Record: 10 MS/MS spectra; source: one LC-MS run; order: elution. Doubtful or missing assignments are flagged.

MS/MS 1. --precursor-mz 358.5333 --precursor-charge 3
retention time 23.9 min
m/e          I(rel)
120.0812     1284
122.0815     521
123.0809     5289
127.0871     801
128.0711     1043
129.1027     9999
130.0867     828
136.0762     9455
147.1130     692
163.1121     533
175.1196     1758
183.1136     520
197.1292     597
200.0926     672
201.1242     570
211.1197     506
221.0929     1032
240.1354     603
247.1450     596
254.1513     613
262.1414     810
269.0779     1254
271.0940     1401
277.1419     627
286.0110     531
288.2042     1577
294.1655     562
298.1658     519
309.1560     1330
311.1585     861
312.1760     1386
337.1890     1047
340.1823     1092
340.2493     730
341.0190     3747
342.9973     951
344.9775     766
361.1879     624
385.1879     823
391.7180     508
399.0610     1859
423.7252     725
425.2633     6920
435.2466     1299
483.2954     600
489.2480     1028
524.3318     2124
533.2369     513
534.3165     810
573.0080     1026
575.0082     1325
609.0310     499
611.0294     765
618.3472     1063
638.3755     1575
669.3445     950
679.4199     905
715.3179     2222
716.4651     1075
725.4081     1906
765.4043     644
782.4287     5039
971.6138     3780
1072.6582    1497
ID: KYGSNVHRI
Estimated confidence: almost certain
Close rivals: nothing close
Peak assignments: 288.2042 = y2, 425.2633 = y3, 524.3318 = y4, 638.3755 = y5, 725.4081 = y6, 782.4287 = y7, 391.7180 = y7^2, 765.4043 = y7-NH3, 533.2369 = b5-NH3, 385.1879 = b7-NH3^2, 136.0762 = imm(Y)

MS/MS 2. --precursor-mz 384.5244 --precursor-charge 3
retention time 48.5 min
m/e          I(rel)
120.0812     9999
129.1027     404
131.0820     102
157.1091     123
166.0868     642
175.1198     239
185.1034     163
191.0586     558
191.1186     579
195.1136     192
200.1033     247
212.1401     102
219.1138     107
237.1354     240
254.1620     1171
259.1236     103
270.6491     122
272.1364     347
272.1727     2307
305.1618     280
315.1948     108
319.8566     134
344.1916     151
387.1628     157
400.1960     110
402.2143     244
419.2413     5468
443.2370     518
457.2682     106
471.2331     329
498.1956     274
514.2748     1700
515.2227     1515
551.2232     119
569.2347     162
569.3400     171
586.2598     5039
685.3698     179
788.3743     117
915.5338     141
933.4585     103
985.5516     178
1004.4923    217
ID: FAQDRDPRF
Estimated confidence: highly likely
Close rivals: nothing close
Peak assignments: 166.0868 = y1, 419.2413 = y3, 933.4585 = y7, 1004.4923 = y8, 219.1138 = b2, 305.1618 = y2-NH3, 402.2143 = y3-NH3, 259.1236 = y4-NH3^2, 788.3743 = y6-NH3, 191.1186 = a2, 200.1033 = int. AQ, 254.1620 = int. PR, 272.1364 = int. DR, 387.1628 = int. DRD, 400.1960 = int. QDR, 471.2331 = int. AQDR, 515.2227 = int. QDRD, 120.0812 = imm(F)

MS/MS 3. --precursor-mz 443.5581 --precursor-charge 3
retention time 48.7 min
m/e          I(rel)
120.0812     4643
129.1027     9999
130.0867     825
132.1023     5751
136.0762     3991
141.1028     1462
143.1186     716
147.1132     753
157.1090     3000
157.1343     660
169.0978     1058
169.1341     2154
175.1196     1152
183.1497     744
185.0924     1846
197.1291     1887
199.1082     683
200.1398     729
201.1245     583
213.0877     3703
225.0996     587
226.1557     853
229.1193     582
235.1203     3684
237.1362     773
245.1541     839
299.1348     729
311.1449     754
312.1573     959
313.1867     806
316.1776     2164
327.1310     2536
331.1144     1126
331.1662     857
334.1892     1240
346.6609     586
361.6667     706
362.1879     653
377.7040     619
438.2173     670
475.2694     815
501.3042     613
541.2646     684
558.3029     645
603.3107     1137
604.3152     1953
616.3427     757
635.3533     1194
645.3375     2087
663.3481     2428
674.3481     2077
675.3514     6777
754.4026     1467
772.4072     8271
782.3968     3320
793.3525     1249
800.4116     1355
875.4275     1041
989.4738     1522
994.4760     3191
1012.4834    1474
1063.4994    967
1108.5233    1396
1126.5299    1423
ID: HPVIESHPDNAL
Estimated confidence: almost certain
Close rivals: nothing close
Peak assignments: 132.1023 = y1, 235.1203 = b2, 334.1892 = b3, 663.3481 = b6, 800.4116 = b7, 1012.4834 = b9, 1126.5299 = b10, 316.1776 = b3-H2O, 558.3029 = b5-H2O, 645.3375 = b6-H2O, 782.3968 = b7-H2O, 994.4760 = b9-H2O, 1108.5233 = b10-H2O, 635.3533 = a6, 772.4072 = a7, 327.1310 = int. PDN

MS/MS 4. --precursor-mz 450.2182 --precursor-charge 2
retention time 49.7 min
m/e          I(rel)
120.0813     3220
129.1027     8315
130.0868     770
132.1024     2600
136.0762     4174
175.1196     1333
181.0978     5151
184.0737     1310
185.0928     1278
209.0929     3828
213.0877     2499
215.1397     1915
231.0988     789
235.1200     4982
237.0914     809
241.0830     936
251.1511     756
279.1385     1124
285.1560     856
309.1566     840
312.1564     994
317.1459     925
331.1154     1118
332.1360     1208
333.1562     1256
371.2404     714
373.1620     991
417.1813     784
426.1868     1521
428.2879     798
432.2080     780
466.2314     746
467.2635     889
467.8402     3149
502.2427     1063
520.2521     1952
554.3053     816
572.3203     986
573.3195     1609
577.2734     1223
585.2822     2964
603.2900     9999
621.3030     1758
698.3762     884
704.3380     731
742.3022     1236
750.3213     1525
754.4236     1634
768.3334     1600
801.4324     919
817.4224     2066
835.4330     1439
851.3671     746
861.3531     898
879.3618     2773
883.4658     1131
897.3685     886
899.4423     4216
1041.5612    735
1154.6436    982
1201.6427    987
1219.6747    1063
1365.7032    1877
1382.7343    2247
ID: HPDVATM[Oxidation]L
Estimated confidence: highly likely
Close rivals: nothing close
Peak assignments: 132.1024 = y1, 279.1385 = y2, 235.1200 = b2, 520.2521 = b5, 621.3030 = b6, 768.3334 = b7, 215.1397 = y2-CH4SO, 698.3762 = y7-CH4SO, 332.1360 = b3-H2O, 502.2427 = b5-H2O, 603.2900 = b6-H2O, 704.3380 = b7-CH4SO, 750.3213 = b7-H2O, 312.1564 = int. PDV

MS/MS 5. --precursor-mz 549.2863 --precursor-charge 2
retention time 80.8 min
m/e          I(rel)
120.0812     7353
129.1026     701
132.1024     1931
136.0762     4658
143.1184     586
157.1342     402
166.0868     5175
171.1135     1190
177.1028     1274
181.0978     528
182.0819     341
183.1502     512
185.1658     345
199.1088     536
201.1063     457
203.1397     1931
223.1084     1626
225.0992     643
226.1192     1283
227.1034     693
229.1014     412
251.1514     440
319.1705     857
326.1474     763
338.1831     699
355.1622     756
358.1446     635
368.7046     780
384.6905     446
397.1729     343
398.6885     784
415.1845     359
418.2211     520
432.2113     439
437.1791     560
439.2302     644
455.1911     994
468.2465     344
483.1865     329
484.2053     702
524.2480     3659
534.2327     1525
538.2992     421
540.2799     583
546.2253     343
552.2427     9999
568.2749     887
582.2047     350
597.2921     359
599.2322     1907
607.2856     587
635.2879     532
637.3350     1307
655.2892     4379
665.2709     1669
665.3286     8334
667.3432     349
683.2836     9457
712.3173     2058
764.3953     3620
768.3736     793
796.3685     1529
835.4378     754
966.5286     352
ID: MPETSHIVAL
Estimated confidence: almost certain
Close rivals: nothing close
Peak assignments: 132.1024 = y1, 203.1397 = y2, 966.5286 = y9, 229.1014 = b2, 358.1446 = b3, 546.2253 = b5, 683.2836 = b6, 796.3685 = b7, 398.6885 = b7^2, 665.2709 = b6-H2O, 201.1063 = a2, 655.2892 = a6, 768.3736 = a7, 540.2799 = prec-H2O^2, 326.1474 = int. TSH, 338.1831 = int. SHI, 415.1845 = int. PETS, 439.2302 = int. TSHI, 455.1911 = int. ETSH, 552.2427 = int. PETSH, 665.3286 = int. PETSHI

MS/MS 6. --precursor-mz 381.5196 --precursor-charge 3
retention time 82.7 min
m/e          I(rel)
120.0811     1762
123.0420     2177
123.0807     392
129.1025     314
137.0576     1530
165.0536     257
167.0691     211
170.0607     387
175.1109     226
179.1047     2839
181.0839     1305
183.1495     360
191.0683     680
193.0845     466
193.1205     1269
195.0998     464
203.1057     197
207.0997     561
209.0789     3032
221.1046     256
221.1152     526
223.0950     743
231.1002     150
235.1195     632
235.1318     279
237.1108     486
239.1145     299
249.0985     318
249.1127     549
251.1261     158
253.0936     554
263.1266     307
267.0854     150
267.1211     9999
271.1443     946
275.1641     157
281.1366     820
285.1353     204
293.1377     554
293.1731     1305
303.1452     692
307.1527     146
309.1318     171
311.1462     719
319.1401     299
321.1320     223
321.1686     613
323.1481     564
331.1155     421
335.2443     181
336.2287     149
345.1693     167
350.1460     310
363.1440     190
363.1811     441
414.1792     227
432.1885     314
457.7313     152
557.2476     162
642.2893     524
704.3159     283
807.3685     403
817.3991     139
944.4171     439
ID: MPPLFHTHY
Estimated confidence: highly likely
Close rivals: nothing close
Peak assignments: 319.1401 = y2, 557.2476 = y4, 704.3159 = y5, 817.3991 = y6, 457.7313 = y7^2, 120.0811 = imm(F)

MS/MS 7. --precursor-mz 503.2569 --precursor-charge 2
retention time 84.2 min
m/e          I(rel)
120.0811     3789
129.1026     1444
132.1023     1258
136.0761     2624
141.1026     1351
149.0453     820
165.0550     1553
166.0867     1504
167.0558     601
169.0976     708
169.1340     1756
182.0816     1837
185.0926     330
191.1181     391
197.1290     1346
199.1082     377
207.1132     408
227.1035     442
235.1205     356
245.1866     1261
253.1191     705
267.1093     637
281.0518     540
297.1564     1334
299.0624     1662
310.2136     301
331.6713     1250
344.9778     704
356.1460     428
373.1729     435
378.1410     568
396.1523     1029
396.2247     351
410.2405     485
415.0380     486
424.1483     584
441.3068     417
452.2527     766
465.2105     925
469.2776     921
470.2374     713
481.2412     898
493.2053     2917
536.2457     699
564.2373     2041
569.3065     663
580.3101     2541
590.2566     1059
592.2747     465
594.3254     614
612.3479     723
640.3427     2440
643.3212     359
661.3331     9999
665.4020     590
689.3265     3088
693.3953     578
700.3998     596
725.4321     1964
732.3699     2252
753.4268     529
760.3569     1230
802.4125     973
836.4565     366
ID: VPSPAQIMY
Estimated confidence: highly likely
Close rivals: nothing close
Peak assignments: 182.0816 = y1, 197.1290 = b2, 452.2527 = b5, 580.3101 = b6, 693.3953 = b7, 169.1340 = a2, 665.4020 = a7, 136.0761 = imm(Y)

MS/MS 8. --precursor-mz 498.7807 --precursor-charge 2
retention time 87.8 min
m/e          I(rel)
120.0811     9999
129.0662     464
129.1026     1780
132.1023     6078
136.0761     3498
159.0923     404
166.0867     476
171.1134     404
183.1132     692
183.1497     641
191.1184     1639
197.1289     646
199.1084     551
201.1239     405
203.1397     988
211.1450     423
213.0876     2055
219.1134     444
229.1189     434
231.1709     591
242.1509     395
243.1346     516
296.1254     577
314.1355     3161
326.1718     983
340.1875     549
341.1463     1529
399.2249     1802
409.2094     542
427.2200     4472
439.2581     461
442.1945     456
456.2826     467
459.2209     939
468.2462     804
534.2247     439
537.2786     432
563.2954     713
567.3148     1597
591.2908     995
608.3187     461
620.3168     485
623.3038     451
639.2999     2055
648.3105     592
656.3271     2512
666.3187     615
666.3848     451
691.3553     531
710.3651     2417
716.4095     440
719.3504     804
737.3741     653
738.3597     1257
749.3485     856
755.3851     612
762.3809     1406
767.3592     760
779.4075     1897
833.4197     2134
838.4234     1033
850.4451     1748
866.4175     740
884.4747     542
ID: LPSHVVTML
Estimated confidence: about even
Close rivals: KLM[Oxidation]AYGGKL (less likely)
Peak assignments under the best match: 132.1023 = y1, 211.1450 = b2, 716.4095 = b7-H2O, 183.1497 = a2

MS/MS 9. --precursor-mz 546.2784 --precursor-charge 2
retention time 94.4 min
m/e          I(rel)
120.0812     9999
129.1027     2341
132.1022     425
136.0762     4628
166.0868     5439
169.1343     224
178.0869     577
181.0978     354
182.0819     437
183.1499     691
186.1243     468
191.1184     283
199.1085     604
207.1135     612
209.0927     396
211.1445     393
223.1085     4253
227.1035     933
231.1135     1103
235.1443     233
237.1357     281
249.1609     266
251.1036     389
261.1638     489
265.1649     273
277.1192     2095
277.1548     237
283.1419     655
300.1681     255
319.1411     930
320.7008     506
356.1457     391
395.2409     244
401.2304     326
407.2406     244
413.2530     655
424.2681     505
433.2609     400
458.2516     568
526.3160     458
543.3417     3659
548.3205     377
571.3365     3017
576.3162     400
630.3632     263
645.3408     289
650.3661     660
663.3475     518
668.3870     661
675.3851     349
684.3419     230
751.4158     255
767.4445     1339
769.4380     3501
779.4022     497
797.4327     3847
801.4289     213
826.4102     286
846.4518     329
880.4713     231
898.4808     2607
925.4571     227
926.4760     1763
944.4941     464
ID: FPRGLPEEF
Estimated confidence: almost certain
Close rivals: nothing close
Peak assignments: 166.0868 = y1, 944.4941 = y8, 401.2304 = b3, 458.2516 = b4, 571.3365 = b5, 668.3870 = b6, 797.4327 = b7, 926.4760 = b8, 277.1192 = y2-H2O, 543.3417 = a5, 769.4380 = a7, 898.4808 = a8, 183.1499 = int. LP-CO, 199.1085 = int. PE-CO, 209.0927 = int. PE-H2O, 211.1445 = int. LP, 227.1035 = int. PE, 356.1457 = int. PEE, 424.2681 = int. PRGL, 650.3661 = int. PRGLPE, 120.0812 = imm(F)

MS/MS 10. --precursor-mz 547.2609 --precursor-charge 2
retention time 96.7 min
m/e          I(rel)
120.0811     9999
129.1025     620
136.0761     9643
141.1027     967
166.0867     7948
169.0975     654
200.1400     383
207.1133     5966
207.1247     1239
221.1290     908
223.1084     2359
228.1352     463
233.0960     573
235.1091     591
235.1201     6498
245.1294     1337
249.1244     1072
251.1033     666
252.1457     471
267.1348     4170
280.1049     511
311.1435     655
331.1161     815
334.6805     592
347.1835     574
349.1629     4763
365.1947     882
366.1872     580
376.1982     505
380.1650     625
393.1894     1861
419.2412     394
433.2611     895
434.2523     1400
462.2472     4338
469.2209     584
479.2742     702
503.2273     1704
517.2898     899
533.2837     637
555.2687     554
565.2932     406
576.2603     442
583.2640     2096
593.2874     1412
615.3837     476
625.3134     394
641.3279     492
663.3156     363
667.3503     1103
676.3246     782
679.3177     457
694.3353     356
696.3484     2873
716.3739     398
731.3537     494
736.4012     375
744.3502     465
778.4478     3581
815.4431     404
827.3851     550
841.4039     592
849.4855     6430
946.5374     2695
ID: AYPHNLMTF
Estimated confidence: almost certain
Close rivals: nothing close
Peak assignments: 166.0867 = y1, 267.1348 = y2, 235.1091 = b2, 469.2209 = b4, 583.2640 = b5, 696.3484 = b6, 827.3851 = b7, 249.1244 = y2-H2O, 380.1650 = y3-H2O, 744.3502 = y6-H2O, 841.4039 = y7-H2O, 503.2273 = y8-NH3^2, 679.3177 = b6-NH3, 207.1133 = a2, 555.2687 = a5, 200.1400 = int. NL-CO, 207.1247 = int. PH-CO, 228.1352 = int. NL, 233.0960 = int. MT, 235.1201 = int. PH, 349.1629 = int. PHN, 365.1947 = int. HNL, 462.2472 = int. PHNL, 593.2874 = int. PHNLM, 694.3353 = int. PHNLMT, 120.0811 = imm(F), 136.0761 = imm(Y)

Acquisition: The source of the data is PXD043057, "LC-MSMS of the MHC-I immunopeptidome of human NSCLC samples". Sampled organism(s): Homo sapiens. The sample: material: lung tumor tissue; clinical group: non-small cell lung carcinoma; extract: MHC class I immunoprecipitation (W6/32), eluted peptides. Was there a digestion step? No, the peptides were measured without protease treatment. The data come from orbitrap.